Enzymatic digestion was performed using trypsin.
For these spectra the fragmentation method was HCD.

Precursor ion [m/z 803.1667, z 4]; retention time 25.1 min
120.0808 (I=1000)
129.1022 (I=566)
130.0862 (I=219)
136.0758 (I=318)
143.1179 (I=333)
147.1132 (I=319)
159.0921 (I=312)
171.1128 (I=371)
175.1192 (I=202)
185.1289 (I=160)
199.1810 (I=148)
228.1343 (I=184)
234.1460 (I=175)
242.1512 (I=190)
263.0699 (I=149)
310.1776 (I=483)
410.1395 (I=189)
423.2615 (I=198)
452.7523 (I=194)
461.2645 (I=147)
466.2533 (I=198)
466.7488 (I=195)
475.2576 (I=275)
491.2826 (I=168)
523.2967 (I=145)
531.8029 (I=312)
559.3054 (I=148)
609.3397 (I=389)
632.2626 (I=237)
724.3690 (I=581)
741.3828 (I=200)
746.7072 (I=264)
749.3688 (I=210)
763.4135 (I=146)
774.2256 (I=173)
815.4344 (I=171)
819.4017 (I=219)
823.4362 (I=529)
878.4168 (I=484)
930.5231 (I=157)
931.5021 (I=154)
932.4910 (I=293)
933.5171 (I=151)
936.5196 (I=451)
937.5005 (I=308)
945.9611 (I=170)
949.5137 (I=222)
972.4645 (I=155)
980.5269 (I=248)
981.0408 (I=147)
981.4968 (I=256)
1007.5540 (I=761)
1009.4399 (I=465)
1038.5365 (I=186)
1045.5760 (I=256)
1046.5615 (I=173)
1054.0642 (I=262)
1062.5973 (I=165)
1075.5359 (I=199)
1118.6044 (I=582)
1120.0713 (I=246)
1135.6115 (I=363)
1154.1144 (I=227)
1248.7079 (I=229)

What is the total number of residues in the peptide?
27 residues long.

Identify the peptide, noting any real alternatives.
{"QHKLEEALLFSGQFM[+15.9949]DALQALVDWLYK": "99%"}

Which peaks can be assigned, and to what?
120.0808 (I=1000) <immonium F>
129.1022 (I=566) <y1-H2O>
130.0862 (I=219) <y1-NH3>
136.0758 (I=318) <immonium Y>
143.1179 (I=333) <?>
147.1132 (I=319) <y1>
159.0921 (I=312) <immonium W>
171.1128 (I=371) <?>
175.1192 (I=202) <?>
185.1289 (I=160) <AL internal>
199.1810 (I=148) <?>
228.1343 (I=184) <?>
234.1460 (I=175) <?>
242.1512 (I=190) <LQ internal>
263.0699 (I=149) <M[+15.9949]D internal>
310.1776 (I=483) <y2>
410.1395 (I=189) <FM[+15.9949]D internal>
423.2615 (I=198) <y3>
452.7523 (I=194) <?>
461.2645 (I=147) <?>
466.2533 (I=198) <b8-H2O^2>
466.7488 (I=195) <b8-NH3^2>
475.2576 (I=275) <b8^2>
491.2826 (I=168) <?>
523.2967 (I=145) <?>
531.8029 (I=312) <b9^2>
559.3054 (I=148) <y9-H2O^2>
609.3397 (I=389) <y4>
632.2626 (I=237) <?>
724.3690 (I=581) <y5>
741.3828 (I=200) <b13^2>
746.7072 (I=264) <?>
749.3688 (I=210) <?>
763.4135 (I=146) <?>
774.2256 (I=173) <?>
815.4344 (I=171) <?>
819.4017 (I=219) <b7-NH3>
823.4362 (I=529) <y6>
878.4168 (I=484) <?>
930.5231 (I=157) <?>
931.5021 (I=154) <b8-H2O>
932.4910 (I=293) <b8-NH3>
933.5171 (I=151) <?>
936.5196 (I=451) <y7>
937.5005 (I=308) <?>
945.9611 (I=170) <b16^2>
949.5137 (I=222) <b8>
972.4645 (I=155) <b17-H2O^2>
980.5269 (I=248) <?>
981.0408 (I=147) <?>
981.4968 (I=256) <?>
1007.5540 (I=761) <y8>
1009.4399 (I=465) <?>
1038.5365 (I=186) <?>
1045.5760 (I=256) <b9-NH3>
1046.5615 (I=173) <?>
1054.0642 (I=262) <?>
1062.5973 (I=165) <b9>
1075.5359 (I=199) <?>
1118.6044 (I=582) <y9-NH3>
1120.0713 (I=246) <?>
1135.6115 (I=363) <y9>
1154.1144 (I=227) <?>
1248.7079 (I=229) <y10>

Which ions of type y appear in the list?
y1, y2, y3, y4, y5, y6, y7, y8, y9 and y10.

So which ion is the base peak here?
m/z 120.0808 is immonium F: the immonium ion of phenylalanine.